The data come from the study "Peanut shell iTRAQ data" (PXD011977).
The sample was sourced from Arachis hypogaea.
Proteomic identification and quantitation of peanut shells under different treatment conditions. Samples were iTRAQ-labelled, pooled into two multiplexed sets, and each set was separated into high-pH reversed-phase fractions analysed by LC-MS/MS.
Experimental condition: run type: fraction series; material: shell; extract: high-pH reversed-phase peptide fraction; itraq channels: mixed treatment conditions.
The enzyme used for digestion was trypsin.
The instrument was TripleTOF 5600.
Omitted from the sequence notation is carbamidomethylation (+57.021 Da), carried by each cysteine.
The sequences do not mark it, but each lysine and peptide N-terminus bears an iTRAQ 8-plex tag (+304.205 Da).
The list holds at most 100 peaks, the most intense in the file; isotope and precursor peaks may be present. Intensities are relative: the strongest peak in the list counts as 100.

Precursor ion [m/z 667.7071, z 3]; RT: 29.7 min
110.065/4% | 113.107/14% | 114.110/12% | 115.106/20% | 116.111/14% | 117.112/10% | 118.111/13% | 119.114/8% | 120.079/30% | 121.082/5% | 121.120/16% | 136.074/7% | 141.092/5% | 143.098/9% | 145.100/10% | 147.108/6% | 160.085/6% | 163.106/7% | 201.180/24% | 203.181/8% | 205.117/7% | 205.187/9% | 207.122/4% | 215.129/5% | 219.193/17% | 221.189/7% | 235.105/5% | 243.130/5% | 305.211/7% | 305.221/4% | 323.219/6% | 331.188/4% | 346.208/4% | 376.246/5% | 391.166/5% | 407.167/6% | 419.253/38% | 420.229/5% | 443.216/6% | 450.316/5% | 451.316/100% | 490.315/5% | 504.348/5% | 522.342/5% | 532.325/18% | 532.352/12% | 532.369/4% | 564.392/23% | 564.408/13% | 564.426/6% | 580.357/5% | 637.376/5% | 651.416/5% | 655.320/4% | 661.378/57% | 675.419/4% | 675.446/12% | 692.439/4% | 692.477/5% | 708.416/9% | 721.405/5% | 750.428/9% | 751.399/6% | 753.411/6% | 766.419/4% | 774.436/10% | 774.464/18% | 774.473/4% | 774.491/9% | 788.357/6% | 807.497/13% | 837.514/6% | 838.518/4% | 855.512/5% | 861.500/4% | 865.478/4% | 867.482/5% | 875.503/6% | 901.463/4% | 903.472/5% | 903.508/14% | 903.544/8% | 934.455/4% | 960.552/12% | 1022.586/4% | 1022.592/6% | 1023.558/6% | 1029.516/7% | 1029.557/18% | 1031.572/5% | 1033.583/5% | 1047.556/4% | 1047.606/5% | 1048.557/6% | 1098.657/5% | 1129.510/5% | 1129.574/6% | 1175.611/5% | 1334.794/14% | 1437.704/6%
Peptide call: NIELEGSFDQIK
Conf.: 99%
Mods: only the fixed ones
Theoretical neutral mass: 2000.1040 Da
Mass error: -2.3 ppm
Share of listed intensity explained: 42%
Backbone bonds with an ion: 8 of 11
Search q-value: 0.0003
Residues whose order the peaks leave open: I2-E3, G6-S7, D9-Q10
Fragment matches:
- y1, 451.316
- y2, 564.408
- y4, 807.497
- b1, 419.253
- b3, 661.378
- b4, 774.464
- b5, 903.508
- b7, 1047.556
- b10, 1437.704
- y3-NH3, 675.419
- y6-H2O, 1023.558
- b7-H2O, 1029.557
- a2, 504.348
- intact tag, 305.211
- reporter ion, 113.107
- reporter ion, 114.110
- reporter ion, 115.106
- reporter ion, 116.111
- reporter ion, 117.112
- reporter ion, 118.111
- reporter ion, 119.114
- reporter ion, 121.120